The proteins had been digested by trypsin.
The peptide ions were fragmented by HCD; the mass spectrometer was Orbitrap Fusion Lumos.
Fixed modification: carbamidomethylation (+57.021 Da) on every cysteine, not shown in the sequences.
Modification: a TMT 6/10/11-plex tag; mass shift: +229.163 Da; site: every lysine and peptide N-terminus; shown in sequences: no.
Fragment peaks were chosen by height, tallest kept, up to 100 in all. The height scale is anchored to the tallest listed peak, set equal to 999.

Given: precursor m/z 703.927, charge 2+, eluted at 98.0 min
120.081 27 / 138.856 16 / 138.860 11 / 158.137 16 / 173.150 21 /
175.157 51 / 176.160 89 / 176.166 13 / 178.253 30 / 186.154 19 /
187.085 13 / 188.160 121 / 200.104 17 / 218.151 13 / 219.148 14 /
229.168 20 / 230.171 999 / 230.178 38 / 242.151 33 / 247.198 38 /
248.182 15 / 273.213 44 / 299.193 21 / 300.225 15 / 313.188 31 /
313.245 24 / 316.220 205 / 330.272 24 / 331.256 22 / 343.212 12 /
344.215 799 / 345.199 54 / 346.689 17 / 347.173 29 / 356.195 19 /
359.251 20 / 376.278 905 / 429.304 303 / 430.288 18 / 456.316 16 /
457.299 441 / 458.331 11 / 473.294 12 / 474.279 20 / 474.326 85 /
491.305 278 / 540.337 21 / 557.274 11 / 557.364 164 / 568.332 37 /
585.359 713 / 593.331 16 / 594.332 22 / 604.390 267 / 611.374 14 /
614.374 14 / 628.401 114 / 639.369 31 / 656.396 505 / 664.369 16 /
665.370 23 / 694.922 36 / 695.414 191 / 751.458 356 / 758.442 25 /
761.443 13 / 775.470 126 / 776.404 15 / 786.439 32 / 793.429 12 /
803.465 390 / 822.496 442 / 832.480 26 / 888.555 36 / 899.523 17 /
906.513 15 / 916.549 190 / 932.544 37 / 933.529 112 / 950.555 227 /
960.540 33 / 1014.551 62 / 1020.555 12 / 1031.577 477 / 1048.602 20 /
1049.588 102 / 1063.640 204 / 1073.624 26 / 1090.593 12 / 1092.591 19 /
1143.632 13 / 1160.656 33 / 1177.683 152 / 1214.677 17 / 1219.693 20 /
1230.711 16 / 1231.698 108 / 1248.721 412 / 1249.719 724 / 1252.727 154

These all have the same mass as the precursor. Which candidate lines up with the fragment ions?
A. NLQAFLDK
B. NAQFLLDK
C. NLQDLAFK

Final answer: A, NLQAFLDK.

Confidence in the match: near certain, 99%
Ion assignments: imm. F at 120.081 | int. QA at 200.104 | cleaved tag at 230.171 | int. LQ at 242.151 | int. LQA at 313.188 | a1 at 316.220 | b1 at 344.215 | int. QAF at 347.173 | y1-NH3 at 359.251 | y1 at 376.278 | a2 at 429.304 | b2 at 457.299 | y2-H2O at 473.294 | y2-NH3 at 474.279 | y2 at 491.305 | a3 at 557.364 | b3-NH3 at 568.332 | b3 at 585.359 | y3 at 604.390 | a4 at 628.401 | b4-NH3 at 639.369 | b4 at 656.396 | parent-H2O(2+) at 694.922 | parent-NH3(2+) at 695.414 | y4 at 751.458 | a5 at 775.470 | b5-NH3 at 786.439 | b5 at 803.465 | y5 at 822.496 | a6 at 888.555 | b6-NH3 at 899.523 | b6 at 916.549 | y6-H2O at 932.544 | y6-NH3 at 933.529 | y6 at 950.555 | b7-NH3 at 1014.551 | b7 at 1031.577 | y7 at 1063.640